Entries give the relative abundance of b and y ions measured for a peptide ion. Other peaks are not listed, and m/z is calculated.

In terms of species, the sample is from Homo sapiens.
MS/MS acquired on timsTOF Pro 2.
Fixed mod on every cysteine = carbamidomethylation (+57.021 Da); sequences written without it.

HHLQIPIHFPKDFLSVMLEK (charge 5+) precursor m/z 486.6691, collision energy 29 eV
275.125,50 b2
276.155,78 y2
389.239,81 y3
516.268,19 b4
520.280,97 y4
619.348,100 y5
706.380,17 y6
839.489,73 b7

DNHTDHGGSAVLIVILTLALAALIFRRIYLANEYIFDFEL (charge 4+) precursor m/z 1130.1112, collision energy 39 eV
408.213,39 y3
523.240,43 y4
546.229,41 b11^2
602.771,20 b12^2
659.313,57 b13^2
670.308,20 y5
708.847,96 b14^2
765.389,38 b15^2
783.392,84 y6
872.455,21 b17^2
1021.057,91 b20^2
1056.576,20 b21^2
1148.637,18 b23^2
1295.707,39 y21^2
1331.226,100 y22^2
1387.768,18 y23^2
1416.687,20 b14
1551.375,20 y26^2

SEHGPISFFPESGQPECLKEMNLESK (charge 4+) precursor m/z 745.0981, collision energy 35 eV
354.141,27 b3
363.187,23 y3
411.162,26 b4
428.203,100 b8^2
501.738,22 b9^2
550.264,46 b10^2
621.299,61 b6
708.331,12 b7
721.355,85 y6
739.355,10 y12^2
831.895,15 y14^2
850.398,10 y7
855.400,45 b8
875.411,29 y15^2
939.932,10 y16^2
978.492,41 y8
988.459,14 y17^2
1002.468,28 b9
1129.015,45 b20^2
1228.563,10 b11
1251.607,24 y10
1312.622,22 y23^2
1372.617,31 b13
1477.703,22 y12

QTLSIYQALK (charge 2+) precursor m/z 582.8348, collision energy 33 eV
147.113,58 y1
331.234,39 y3
343.198,47 b3
459.293,28 y4
543.314,36 b5
622.356,20 y5
735.440,11 y6
822.472,100 y7
834.436,35 b7
935.556,9 y8
1018.557,20 b9
1036.604,9 y9

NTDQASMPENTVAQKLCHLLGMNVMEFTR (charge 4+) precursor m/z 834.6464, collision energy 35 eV
276.167,29 y2
331.125,100 b3
423.235,72 y3
459.183,28 b4
530.221,51 b5
552.278,26 y4
617.253,33 b6
683.318,33 y5
724.363,59 y12^2
748.293,33 b7
782.387,13 y6
860.920,61 y14^2
896.429,66 y7
924.968,13 y15^2
974.388,12 b9
1024.516,39 y17^2
1027.470,13 y8
1074.050,26 y18^2
1084.491,27 y9
1124.574,25 y19^2
1126.544,31 b20^2
1181.595,58 y20^2
1197.575,65 y10
1246.116,28 y21^2
1294.643,42 y22^2
1360.163,14 y23^2
1403.679,82 y24^2

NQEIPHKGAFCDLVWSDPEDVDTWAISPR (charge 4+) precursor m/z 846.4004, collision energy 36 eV
272.172,14 y2
359.204,16 y3
372.151,34 b3
415.730,15 y7^2
472.288,75 y4
485.235,49 b4
543.325,100 y5
699.317,15 b12^2
729.404,15 y6
755.859,14 b13^2
830.452,40 y7
898.433,16 b15^2
945.479,14 y8
1170.024,30 b20^2
1277.071,65 b22^2

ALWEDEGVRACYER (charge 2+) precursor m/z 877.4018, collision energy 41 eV
467.225,100 y3
627.255,96 y4
698.293,30 y5
1056.511,85 b9
1287.579,43 b11

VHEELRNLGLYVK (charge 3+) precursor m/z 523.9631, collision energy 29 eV
237.135,71 b2
366.177,14 b3
382.706,40 b6^2
409.245,30 y3
495.220,64 b4
496.270,64 b8^2
522.329,84 y4
524.780,44 b9^2
538.335,41 y9^2
579.350,51 y5
581.322,66 b10^2
602.856,14 y10^2
667.377,60 y11^2
735.907,51 y12^2
806.477,50 y7
878.448,40 b7
1161.637,100 b10
1324.701,38 b11

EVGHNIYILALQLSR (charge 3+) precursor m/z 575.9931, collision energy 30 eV
262.151,17 y2
375.235,33 y3
423.199,29 b4
503.294,41 y4
537.242,30 b5
616.378,100 y5
650.326,37 b6
687.415,36 y6
800.499,33 y7
813.389,38 b7
913.583,19 y8
926.473,32 b8
1039.557,7 b9
1110.594,18 b10

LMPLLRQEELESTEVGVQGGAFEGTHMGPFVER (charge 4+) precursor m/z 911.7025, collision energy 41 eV
403.230,18 y3
426.760,51 b7^2
555.802,67 b9^2
565.774,67 y10^2
568.353,20 b5
647.351,71 y5
676.866,71 b11^2
703.830,45 y12^2
704.373,44 y6
767.859,40 y14^2
770.906,100 b13^2
796.370,42 y15^2
852.512,18 b7
860.399,89 y16^2
909.933,38 y17^2
913.472,85 b16^2
938.444,73 y18^2
987.978,84 y19^2
1103.023,44 y21^2
1110.598,45 b9
1146.539,40 y22^2
1223.682,51 b10
1259.584,42 y11
1591.732,45 y15

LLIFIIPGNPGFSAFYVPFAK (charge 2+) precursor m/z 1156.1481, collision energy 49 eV
340.259,57 b3
462.271,60 y4
487.328,36 b4
600.412,100 b5
713.496,70 b6
810.549,35 b7
871.471,45 y7
1029.540,30 y9
1330.683,27 y12
1501.747,20 y14
1598.800,38 y15

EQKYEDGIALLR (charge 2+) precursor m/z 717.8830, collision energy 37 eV
258.108,50 b2
288.203,58 y2
386.203,15 b3
401.287,91 y3
472.324,35 y4
549.267,100 b4
585.408,33 y5
642.430,89 y6
678.309,36 b5
757.457,58 y7
886.499,65 y8
1049.563,68 y9
1177.658,33 y10

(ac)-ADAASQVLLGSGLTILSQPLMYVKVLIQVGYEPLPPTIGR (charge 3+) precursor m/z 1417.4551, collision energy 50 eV
640.378,81 y6
753.462,42 y7
798.399,92 b8
850.515,100 y8
1142.620,19 y10
1242.208,38 y22^2
1526.362,83 b29^2
1552.858,44 b16
1598.414,19 y29^2

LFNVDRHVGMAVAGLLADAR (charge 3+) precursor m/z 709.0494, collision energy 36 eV
246.156,18 y2
261.160,47 b2
375.203,86 b3
432.220,30 y4
441.733,100 b7^2
474.271,52 b4
491.267,55 b8^2
519.778,75 b9^2
545.304,75 y5
585.298,14 b10^2
620.816,75 b11^2
658.388,33 y6
670.351,48 b12^2
715.410,30 y7
786.447,77 y8
826.438,73 y16^2
875.973,81 y17^2
882.458,30 b7
932.994,55 y18^2
956.552,69 y10
981.526,36 b8
1087.593,71 y11